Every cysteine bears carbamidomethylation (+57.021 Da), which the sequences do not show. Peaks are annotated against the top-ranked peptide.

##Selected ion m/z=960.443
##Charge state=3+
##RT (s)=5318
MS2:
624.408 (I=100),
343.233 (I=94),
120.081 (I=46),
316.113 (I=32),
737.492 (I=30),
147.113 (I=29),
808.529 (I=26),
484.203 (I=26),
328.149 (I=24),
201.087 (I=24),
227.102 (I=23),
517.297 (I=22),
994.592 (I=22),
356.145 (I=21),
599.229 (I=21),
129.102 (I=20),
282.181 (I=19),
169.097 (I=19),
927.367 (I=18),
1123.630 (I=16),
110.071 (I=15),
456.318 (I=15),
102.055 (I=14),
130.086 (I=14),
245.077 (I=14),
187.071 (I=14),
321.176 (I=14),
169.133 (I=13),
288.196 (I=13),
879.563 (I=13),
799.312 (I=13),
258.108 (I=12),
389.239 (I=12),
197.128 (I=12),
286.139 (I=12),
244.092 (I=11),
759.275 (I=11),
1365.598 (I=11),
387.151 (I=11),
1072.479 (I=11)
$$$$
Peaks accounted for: 147.113 -> y1+, 343.233 -> y3+, 456.318 -> y4+, 624.408 -> y6+, 737.492 -> y7+, 808.529 -> y8+, 879.563 -> y9+, 994.592 -> y10+, 1123.630 -> y11+, 484.203 -> b5+, 927.367 -> b9+, 129.102 -> y1-H2O+, 130.086 -> y1-NH3+, 169.097 -> AP internal, 169.133 -> PV-CO internal, 187.071 -> DA internal, 197.128 -> PV internal, 201.087 -> AE internal, 227.102 -> PE internal, 244.092 -> QD internal, 245.077 -> ED internal, 258.108 -> EQ internal, 282.181 -> ALP internal, 316.113 -> DAE internal, 356.145 -> PEE internal, 387.151 -> EEQ internal, 599.229 -> PEEQD internal, 102.055 -> Imm-E
Candidate: GAPEEQDAEAGDAEAEDAEDAALPALPVK (probable)
Mods: none
Molecular formula: C120H187N31O51
Backbone bonds with an ion: 11 of 28
Source protein: Centriole, cilia and spindle-associated protein (CCSAP, Q6IQ19)
Protein positions: 99-127
Taxon: Homo sapiens
Measured neutral mass: 2878.307 Da

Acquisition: Sample species: Homo sapiens. enzyme=trypsin. Fragmentation by HCD.